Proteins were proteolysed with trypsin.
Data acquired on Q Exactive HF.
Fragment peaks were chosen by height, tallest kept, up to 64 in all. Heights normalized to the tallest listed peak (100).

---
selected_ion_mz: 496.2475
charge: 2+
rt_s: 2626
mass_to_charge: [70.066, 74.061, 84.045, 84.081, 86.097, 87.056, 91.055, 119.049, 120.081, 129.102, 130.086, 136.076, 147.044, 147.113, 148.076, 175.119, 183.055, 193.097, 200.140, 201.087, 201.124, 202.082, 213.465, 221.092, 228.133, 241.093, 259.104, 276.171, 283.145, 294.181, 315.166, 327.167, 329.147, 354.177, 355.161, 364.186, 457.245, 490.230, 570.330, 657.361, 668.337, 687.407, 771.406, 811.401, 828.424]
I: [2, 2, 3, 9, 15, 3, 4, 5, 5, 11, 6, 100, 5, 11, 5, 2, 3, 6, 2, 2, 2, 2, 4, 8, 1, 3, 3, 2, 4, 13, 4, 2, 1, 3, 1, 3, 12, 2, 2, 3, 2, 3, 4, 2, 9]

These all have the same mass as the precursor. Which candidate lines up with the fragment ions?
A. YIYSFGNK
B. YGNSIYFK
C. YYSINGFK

YGNSIYFK, listed as B. A count of matched b and y ions gives 2 for A, 8 for B and 3 for C.

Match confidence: 0.99
Labelled peaks: Imm-K-NH3 (84.081) | Imm-L/I (86.097) | Imm-N (87.056) | Imm-F (120.081) | y1-H2O (129.102) | y1-NH3 (130.086) | Imm-Y (136.076) | y1 (147.113) | a2 (193.097) | int SI (201.124) | int NS (202.082) | b2 (221.092) | int GNS-H2O (241.093) | int GNS (259.104) | y2-H2O (276.171) | y2 (294.181) | int NSI (315.166) | int SIY (364.186) | y3 (457.245) | y4 (570.330) | y5 (657.361) | y6 (771.406) | y7-NH3 (811.401) | y7 (828.424)